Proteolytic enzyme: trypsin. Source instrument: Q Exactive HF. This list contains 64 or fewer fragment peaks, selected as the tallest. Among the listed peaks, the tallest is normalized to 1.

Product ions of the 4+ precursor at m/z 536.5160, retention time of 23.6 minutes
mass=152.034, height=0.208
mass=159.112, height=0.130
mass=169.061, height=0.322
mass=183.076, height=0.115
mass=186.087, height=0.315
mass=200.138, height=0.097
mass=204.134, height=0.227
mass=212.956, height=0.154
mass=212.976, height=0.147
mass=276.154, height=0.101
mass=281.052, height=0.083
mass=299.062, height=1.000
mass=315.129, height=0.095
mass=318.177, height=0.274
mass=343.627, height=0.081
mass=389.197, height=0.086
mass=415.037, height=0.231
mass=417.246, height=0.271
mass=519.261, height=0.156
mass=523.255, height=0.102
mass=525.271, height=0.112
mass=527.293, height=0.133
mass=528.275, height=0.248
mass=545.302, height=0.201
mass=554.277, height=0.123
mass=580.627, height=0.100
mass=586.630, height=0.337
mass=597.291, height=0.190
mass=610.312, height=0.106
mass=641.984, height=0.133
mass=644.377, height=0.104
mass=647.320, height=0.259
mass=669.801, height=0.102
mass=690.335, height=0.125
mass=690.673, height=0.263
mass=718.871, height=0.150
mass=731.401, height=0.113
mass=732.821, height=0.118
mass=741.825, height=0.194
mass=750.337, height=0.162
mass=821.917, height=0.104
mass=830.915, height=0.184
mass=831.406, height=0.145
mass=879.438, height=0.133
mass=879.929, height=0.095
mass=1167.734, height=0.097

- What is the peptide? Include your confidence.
  GQEAPSHSRPYMASVQVNGK (99%)

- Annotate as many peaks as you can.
  169.061 (b2-NH3) | 186.087 (b2) | 204.134 (y2) | 315.129 (b3) | 318.177 (y3) | 417.246 (y4) | 525.271 (y14^3+) | 528.275 (y5-NH3) | 545.302 (y5) | 554.277 (y15^3+) | 586.630 (y16^3+) | 597.291 (y11^2+) | 610.312 (y17^3+) | 644.377 (y6) | 647.320 (b18^3+) | 718.871 (y13^2+) | 731.401 (y7) | 741.825 (b14-NH3^2+) | 750.337 (b14^2+) | 821.917 (y15-H2O^2+) | 830.915 (y15^2+) | 879.438 (y16^2+)

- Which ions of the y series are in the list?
  y2, y3, y4, y5, y6, y7, y11, y13, y14, y15, y16 and y17.

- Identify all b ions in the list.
  b2, b3, b14 and b18.

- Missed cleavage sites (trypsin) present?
  No, none.